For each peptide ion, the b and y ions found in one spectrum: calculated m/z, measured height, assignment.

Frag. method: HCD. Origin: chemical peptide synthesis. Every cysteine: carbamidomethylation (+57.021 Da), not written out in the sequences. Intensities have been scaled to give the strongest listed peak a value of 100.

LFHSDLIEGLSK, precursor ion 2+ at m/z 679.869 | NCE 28
(147.113 6) <y1>,(234.145 15) <y2>,(261.160 3) <b2>,(347.229 2) <y3>,
(398.219 23) <b3>,(404.250 10) <y4>,(485.251 3) <b4>,(533.293 8) <y5>,
(549.793 100) <y10++>,(600.278 4) <b5>,(623.327 20) <y11++>,(646.377 5) <y6>,
(713.362 5) <b6>,(759.461 6) <y7>,(826.446 4) <b7>,(874.488 10) <y8>,
(955.488 3) <b8>,(961.520 34) <y9>,(1012.510 5) <b9>,(1098.579 12) <y10>,
(1125.594 3) <b10>,(1212.626 1) <b11>

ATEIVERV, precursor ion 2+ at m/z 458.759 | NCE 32
(118.086 3) <y1>,(173.092 23) <b2>,(251.653 6) <y4++>,(274.187 14) <y2>,
(302.135 10) <b3>,(308.195 1) <y5++>,(403.230 49) <y3>,(415.219 2) <b4>,
(502.298 100) <y4>,(615.382 86) <y5>,(744.425 84) <y6>,(845.473 7) <y7>

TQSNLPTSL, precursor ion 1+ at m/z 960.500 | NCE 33
(219.134 11) <y2>,(230.114 65) <b2>,(317.146 12) <b3>,(320.182 9) <y3>,
(417.234 100) <y4>,(431.188 28) <b4>,(530.318 16) <y5>,(544.273 44) <b5>

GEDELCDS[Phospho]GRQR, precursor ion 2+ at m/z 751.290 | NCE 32
(175.119 85) <y1>,(187.071 48) <b2>,(302.098 100) <b3>,(303.178 54) <y2>,
(431.141 98) <b4>,(459.279 7) <y3>,(479.682 19) <y7++>,(516.300 85) <y4>,
(536.224 43) <y8++>,(544.225 46) <b5>,(600.745 74) <y9++>,(658.258 26) <y10++>,
(704.256 17) <b6>,(798.325 21) <y6>,(819.283 18) <b7>,(958.356 29) <y7>,
(1199.403 7) <b10>,(1200.483 17) <y9>

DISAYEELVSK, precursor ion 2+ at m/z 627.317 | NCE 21
(147.113 2) <y1>,(229.118 53) <b2>,(234.145 13) <y2>,(316.150 13) <b3>,
(333.213 5) <y3>,(387.187 7) <b4>,(434.227 5) <y7++>,(446.297 3) <y4>,
(513.261 20) <y9++>,(550.251 4) <b5>,(569.803 2) <y10++>,(575.340 5) <y5>,
(679.293 1) <b6>,(704.383 17) <y6>,(808.336 2) <b7>,(867.446 38) <y7>,
(921.420 3) <b8>,(938.483 20) <y8>,(1020.488 4) <b9>,(1025.515 100) <y9>

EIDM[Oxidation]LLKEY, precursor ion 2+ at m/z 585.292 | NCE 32
(182.081 100) <y1>,(243.134 16) <b2>,(311.124 8) <y2>,(358.161 5) <b3>,
(439.219 98) <y3>,(505.196 14) <b4>,(552.303 35) <y4>,(618.280 13) <b5>,
(665.387 17) <y5>,(731.364 8) <b6>,(812.422 10) <y6>,(927.449 37) <y7>,
(988.502 9) <b8>

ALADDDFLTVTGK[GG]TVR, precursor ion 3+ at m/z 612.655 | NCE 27
(175.119 8) <y1>,(185.128 76) <b2>,(256.166 9) <b3>,(274.187 5) <y2>,
(337.701 3) <y5++>,(371.193 3) <b4>,(375.235 13) <y3>,(388.225 13) <y6++>,
(437.759 6) <y7++>,(486.219 2) <b5>,(488.283 6) <y8++>,(544.825 5) <y9++>,
(617.373 9) <y4>,(618.359 8) <y10++>,(674.394 53) <y5>,(675.872 4) <y11++>,
(733.386 6) <y12++>,(748.315 6) <b7>,(775.442 100) <y6>,(781.888 4) <b14++>,
(790.899 16) <y13++>,(826.418 53) <y14++>,(861.399 4) <b8>,(874.510 43) <y7>,
(882.960 2) <y15++>,(962.447 2) <b9>,(975.558 73) <y8>,(1088.642 24) <y9>,
(1235.711 4) <y10>

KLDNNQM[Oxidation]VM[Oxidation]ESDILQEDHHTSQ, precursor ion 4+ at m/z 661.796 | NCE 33
(147.076 100) <y1>,(234.108 40) <y2>,(242.186 20) <b2>,(293.153 34) <b5++>,
(335.156 9) <y3>,(362.654 5) <y6++>,(427.175 19) <y7++>,(430.700 85) <b7++>,
(471.256 24) <b4>,(472.215 41) <y4>,(480.234 5) <b8++>,(491.205 23) <y8++>,
(547.747 19) <y9++>,(553.752 9) <b9++>,(585.299 34) <b5>,(604.289 12) <y10++>,
(609.274 50) <y5>,(618.273 10) <b10++>,(661.802 26) <y11++>,(687.295 55) <y17+++>,
(705.318 31) <y12++>,(713.358 85) <b6>,(719.303 8) <b12++>,(724.301 39) <y6>,
(769.840 31) <y13++>,(843.357 54) <y14++>,(853.344 61) <y7>,(860.393 56) <b7>,
(892.891 11) <y15++>,(959.461 30) <b8>,(981.402 46) <y8>,(1094.486 43) <y9>,
(1207.570 9) <y10>

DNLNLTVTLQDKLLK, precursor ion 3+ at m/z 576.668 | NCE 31
(147.113 21) <y1>,(187.144 8) <y3++>,(230.077 100) <b2>,(260.197 11) <y2>,
(343.161 11) <b3>,(372.734 2) <y6++>,(373.281 6) <y3>,(429.276 7) <y7++>,
(457.204 3) <b4>,(479.800 28) <y8++>,(501.376 10) <y4>,(529.334 33) <y9++>,
(570.288 4) <b5>,(579.858 53) <y10++>,(616.403 12) <y5>,(636.400 46) <y11++>,
(693.422 48) <y12++>,(744.461 24) <y6>,(749.964 29) <y13++>,(857.545 18) <y7>,
(958.593 44) <y8>,(1057.662 19) <y9>,(1158.709 19) <y10>,(1271.793 3) <y11>

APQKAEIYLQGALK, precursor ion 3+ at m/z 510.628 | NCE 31
(147.113 24) <y1>,(169.097 11) <b2>,(258.661 2) <y5++>,(260.197 16) <y2>,
(297.156 3) <b3>,(313.169 6) <b6++>,(315.203 8) <y6++>,(331.234 5) <y3>,
(369.711 6) <b7++>,(388.255 52) <y4>,(396.734 9) <y7++>,(425.251 10) <b4>,
(451.243 8) <b8++>,(496.288 7) <b5>,(516.314 63) <y5>,(600.325 2) <b11++>,
(617.364 10) <y11++>,(625.330 47) <b6>,(629.398 100) <y6>,(681.393 7) <y12++>,
(729.919 22) <y13++>,(738.414 44) <b7>,(792.461 73) <y7>,(901.478 27) <b8>,
(905.545 9) <y8>,(1014.562 5) <b9>,(1034.588 6) <y9>,(1105.625 10) <y10>,
(1233.720 3) <y11>

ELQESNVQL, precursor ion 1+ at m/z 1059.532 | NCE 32
(243.134 47) <b2>,(260.160 53) <y2>,(359.229 10) <y3>,(371.193 100) <b3>,
(473.272 4) <y4>,(500.235 59) <b4>,(560.304 6) <y5>,(587.267 31) <b5>,
(689.346 4) <y6>,(701.310 39) <b6>,(800.378 90) <b7>,(817.405 6) <y7>,
(928.437 4) <b8>

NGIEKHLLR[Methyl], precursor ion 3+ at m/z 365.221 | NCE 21
(172.072 5) <b2>,(189.135 2) <y1>,(208.155 1) <y3++>,(276.684 7) <y4++>,
(285.156 3) <b3>,(302.219 5) <y2>,(340.732 7) <y5++>,(405.253 17) <y6++>,
(415.303 10) <y3>,(461.795 19) <y7++>,(490.306 100) <y8++>,(552.362 9) <y4>,
(680.457 1) <y5>,(809.499 1) <y6>

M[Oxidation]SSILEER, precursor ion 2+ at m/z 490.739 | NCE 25
(175.119 9) <y1>,(235.075 68) <b2>,(273.648 4) <y4++>,(304.162 33) <y2>,
(322.107 11) <b3>,(330.190 3) <y5++>,(433.204 48) <y3>,(435.191 7) <b4>,
(546.288 100) <y4>,(548.275 3) <b5>,(659.372 48) <y5>,(677.317 2) <b6>,
(746.404 85) <y6>,(833.436 33) <y7>